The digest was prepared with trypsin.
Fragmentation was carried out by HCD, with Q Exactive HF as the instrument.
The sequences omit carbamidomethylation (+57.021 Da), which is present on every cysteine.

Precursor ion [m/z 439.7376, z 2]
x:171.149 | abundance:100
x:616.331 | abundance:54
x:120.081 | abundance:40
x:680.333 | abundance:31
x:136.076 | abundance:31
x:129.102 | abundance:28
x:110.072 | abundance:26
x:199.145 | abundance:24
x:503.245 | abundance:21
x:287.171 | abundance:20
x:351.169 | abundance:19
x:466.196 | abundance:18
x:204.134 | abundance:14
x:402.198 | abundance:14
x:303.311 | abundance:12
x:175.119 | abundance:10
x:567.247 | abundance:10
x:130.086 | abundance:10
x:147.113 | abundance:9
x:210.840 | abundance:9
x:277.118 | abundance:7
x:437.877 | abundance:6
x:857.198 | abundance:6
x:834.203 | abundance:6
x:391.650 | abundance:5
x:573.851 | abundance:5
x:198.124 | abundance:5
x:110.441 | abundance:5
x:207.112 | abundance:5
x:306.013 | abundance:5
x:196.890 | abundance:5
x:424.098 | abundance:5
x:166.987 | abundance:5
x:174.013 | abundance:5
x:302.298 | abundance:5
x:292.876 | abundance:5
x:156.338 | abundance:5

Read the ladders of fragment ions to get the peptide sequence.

The uncharged mass of the precursor at m/z 439.7376 (2+) is 877.461 Da.

y ladder from the C-terminus, baseline water + proton = 19.018:
y1 147.113: +128.095 = K
y2 204.134: +57.021 = G
y3 351.169: +147.035 = M(+15.99)
y4 466.196: +115.027 = D
y5 567.247: +101.051 = T
y6 680.333: +113.086 = L/I
Mass difference, last y ion to MH+: 198.13 = possibly V + V

So far the sequence reads [gap 198.13]LTDM(+15.99)GK, with masses in place of the unread parts. Mass does not tell L from I, so L stands for either.

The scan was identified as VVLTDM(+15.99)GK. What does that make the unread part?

Gap 198.13 -> VV (198.137)
Calculated mass 877.458 Da; observed 877.461 Da.

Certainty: secure, 99%
Ions assigned:
* 171.15 = a2
* 616.33 = y6-64
* 680.33 = y6
* 129.10 = y1-18
* 199.15 = b2
* 503.25 = y5-64
* 287.17 = y3-64
* 351.17 = y3
* 466.20 = y4
* 204.13 = y2
* 402.20 = y4-64
* 567.25 = y5
* 130.09 = y1-17
* 147.11 = y1